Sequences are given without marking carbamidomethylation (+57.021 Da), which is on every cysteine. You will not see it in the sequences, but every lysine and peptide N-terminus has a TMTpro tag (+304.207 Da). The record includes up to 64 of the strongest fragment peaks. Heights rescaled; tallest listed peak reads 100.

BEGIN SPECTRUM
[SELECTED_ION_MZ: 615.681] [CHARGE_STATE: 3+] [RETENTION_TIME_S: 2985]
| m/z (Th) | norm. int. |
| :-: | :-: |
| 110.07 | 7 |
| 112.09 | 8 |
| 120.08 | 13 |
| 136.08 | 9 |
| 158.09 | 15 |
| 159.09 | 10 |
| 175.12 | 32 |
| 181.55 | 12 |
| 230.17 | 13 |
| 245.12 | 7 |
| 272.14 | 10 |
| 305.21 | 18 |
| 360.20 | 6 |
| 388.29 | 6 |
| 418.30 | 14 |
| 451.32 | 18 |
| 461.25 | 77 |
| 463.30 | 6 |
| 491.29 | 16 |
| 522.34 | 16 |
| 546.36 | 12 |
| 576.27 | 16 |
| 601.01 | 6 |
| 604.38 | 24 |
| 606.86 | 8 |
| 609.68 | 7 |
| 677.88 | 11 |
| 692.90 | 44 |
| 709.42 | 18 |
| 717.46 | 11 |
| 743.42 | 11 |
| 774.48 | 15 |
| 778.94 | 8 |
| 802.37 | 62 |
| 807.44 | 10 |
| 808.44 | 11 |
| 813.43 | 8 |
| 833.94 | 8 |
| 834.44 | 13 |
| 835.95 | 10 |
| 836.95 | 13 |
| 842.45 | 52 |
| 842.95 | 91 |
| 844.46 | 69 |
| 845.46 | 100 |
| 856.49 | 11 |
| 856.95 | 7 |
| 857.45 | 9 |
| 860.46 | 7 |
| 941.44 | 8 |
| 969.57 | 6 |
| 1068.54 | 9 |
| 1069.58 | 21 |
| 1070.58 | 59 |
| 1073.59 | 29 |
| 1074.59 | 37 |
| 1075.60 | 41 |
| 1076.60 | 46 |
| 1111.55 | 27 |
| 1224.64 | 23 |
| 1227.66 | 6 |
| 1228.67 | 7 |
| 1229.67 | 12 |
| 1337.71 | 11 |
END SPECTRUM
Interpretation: WLLGLRPEDTAGGR (prob. 0.99)
Modified residues: only the fixed ones; Bond coverage: 11 of 13; Source protein: Metal transporter CNNM1 (Cnnm1, Q0GA42); Taxon: Mus musculus; Precursor neutral mass: 1844.021 Da
Marked peaks: Imm-R-NH3 112.09; y1-NH3 158.09; Imm-W 159.09; y1 175.12; y3-NH3 272.14; tag ion 305.21; y4 360.20; y5 461.25; a1 463.30; b1 491.29; b6 2+ 522.34; y6 576.27; b2 604.38; p-H2O 3+ 609.68; y13 2+ 677.88; b9 2+ 692.90; b3 717.46; b10 2+ 743.42; b4 774.48; b11 2+ 778.94; y8 802.37; b12 2+ 807.44; y9-NH3 941.44; y11-NH3 1111.55; y12-NH3 1224.64; y13-NH3 1337.71

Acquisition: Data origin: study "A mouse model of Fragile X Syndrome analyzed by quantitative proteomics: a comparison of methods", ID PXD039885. Organism: Mus musculus. Sample details: material: cerebellum; tmt mix: wild type and Fmr1 knockout. Digestion enzyme: trypsin. Instrument: Orbitrap Eclipse, HCD.